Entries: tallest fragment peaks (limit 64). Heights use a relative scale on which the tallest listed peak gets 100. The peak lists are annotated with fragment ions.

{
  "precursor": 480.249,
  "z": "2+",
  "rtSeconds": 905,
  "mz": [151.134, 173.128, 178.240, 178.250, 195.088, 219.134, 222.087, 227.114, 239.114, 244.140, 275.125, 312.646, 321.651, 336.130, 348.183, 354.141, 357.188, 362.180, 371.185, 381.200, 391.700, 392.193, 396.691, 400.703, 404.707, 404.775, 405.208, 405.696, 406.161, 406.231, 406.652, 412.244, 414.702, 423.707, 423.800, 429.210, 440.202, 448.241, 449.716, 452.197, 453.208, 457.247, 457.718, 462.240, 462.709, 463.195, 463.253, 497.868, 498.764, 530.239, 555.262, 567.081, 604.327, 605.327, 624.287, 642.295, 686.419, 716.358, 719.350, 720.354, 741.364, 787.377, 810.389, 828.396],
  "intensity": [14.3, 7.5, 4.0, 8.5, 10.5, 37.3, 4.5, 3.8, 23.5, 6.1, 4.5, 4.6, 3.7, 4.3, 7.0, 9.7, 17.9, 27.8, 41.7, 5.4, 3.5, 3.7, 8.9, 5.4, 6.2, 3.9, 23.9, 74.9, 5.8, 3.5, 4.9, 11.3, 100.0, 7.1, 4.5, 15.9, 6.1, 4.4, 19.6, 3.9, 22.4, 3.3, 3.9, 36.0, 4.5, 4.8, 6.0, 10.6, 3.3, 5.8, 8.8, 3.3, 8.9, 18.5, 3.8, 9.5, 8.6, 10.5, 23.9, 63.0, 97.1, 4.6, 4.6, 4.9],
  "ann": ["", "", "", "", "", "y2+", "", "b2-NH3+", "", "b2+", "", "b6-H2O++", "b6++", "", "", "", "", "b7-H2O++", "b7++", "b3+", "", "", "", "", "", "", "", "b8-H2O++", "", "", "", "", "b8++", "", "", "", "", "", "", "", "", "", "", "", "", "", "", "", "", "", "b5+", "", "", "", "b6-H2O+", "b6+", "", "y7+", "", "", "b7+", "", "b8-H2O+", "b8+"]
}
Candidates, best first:
  SRHSSSVSL: almost certain
Chemical formula: C38H66N14O15; Calculated mass: 958.4832 Da; Matched intensity: 48%; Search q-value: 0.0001; Protein's organism: Homo sapiens; Measured neutral mass: 958.483 Da; Residues the ladder does not order: S1-R2

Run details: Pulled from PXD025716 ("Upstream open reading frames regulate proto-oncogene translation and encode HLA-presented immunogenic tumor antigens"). Organism: Homo sapiens. Conditions of this sample: material: CD34-enriched hematopoietic progenitor cells from mobilized blood; clinical group: benign (no hematological malignancy); extract: HLA class I peptides (W6/32 immunoaffinity); method: nano-LC-MS/MS, Orbitrap Fusion Lumos, CID, positive. The peptides under study were measured in the absence of a protease digestion step. Fragmentation mode: CID.